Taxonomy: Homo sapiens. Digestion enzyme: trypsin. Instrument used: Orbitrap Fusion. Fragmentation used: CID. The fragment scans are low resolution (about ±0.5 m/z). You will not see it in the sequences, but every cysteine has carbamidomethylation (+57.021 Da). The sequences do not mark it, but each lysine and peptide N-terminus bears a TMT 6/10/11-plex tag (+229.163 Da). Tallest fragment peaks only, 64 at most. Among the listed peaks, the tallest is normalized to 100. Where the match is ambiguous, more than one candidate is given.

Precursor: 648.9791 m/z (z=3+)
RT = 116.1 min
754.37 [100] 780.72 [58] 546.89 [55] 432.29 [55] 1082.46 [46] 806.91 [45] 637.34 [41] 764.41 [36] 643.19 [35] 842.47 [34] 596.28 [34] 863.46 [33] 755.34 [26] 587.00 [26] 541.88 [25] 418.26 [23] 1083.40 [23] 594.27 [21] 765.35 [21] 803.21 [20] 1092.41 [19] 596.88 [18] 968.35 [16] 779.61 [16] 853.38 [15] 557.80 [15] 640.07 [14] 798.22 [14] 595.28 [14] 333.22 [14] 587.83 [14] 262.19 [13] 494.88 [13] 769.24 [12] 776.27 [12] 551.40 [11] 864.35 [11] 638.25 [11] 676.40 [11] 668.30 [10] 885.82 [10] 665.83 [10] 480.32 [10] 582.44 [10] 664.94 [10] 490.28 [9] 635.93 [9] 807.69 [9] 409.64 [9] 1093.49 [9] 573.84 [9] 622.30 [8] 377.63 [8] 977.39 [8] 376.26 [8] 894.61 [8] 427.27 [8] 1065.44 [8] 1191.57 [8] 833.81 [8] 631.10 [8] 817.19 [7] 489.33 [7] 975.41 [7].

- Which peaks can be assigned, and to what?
  754.37 (y6), 546.89 (b7^2+), 432.29 (b5^2+), 1082.46 (y9), 806.91 (b11^2+), 764.41 (b4), 643.19 (parent-18^3+), 842.47 (b12^2+), 596.28 (b8^2+), 863.46 (b5), 755.34 (y6 13C), 541.88 (y9^2+), 1083.40 (y9 13C), 594.27 (y5), 765.35 (b4 13C), 1092.41 (b7), 968.35 (y8), 853.38 (y7), 333.22 (y3), 262.19 (y2), 864.35 (b5 13C), 676.40 (b9^2+), 885.82 (b13^2+), 480.32 (y4), 582.44 (y10-18^2+), 490.28 (b2), 1093.49 (b7 13C), 622.30 (a3), 377.63 (y6^2+), 977.39 (b6), 427.27 (y7^2+), 1065.44 (y9-17), 1191.57 (b8), 489.33 (b6^2+)

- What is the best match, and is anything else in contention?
  LFCNVNDVCNFASR (near certain, 99%)

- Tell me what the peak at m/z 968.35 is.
  The identity of the m/z 968.35 peak is y8: the last 8 residues (DVCNFASR), charge 1+.

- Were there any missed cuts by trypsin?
  It has none.

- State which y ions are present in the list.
  y2, y3, y4, y5, y6, y7, y8 and y9.